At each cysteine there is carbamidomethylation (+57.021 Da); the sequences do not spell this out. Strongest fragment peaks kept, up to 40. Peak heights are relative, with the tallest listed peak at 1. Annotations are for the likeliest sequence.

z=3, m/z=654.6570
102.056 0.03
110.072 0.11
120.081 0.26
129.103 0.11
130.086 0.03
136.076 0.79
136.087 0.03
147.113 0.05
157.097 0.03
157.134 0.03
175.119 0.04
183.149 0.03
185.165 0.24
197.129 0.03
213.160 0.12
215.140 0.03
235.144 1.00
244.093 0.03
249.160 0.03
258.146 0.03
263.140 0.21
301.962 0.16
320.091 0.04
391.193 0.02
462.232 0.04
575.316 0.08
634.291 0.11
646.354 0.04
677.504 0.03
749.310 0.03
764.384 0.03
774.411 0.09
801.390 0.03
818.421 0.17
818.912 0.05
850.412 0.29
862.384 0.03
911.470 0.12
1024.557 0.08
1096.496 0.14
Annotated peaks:
235.14,a2
136.08,imm Y
850.41,y15^2
263.14,b2
818.42,y15-CH4SO^2
911.47,y8
110.07,imm H
129.10,VG-CO internal
774.41,y7
1024.56,y9
575.32,y5
462.23,y4
320.09,GDM[Oxidation] internal
646.35,y6
175.12,y1
102.06,imm E
157.10,VG internal
764.38,y13^2
391.19,y3
Top candidate: YVGDM[Oxidation]LGWLHQALASER
Match confidence: 0.99
Elemental formula: C87H132N24O26S
Mass error: +1.3 ppm
Matched intensity: 69%
Cleavages seen: 10 of 16
Precursor neutral mass: 1960.949 Da

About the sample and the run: Origin (species): Arabidopsis thaliana. Atlas of the proteome and phosphoproteome of 30 tissues of Arabidopsis thaliana Col-0, with protein complex profiling by size-exclusion chromatography in leaf, flower and root, and a seed protein chase experiment with cycloheximide or MG132 over 8 to 24 h. Each sample was deeply fractionated offline, so runs are fractions of samples. Experimental condition: strain: Columbia-0; genotype: wild type. Protease for the digest: trypsin. Instrument: Q Exactive HF, HCD.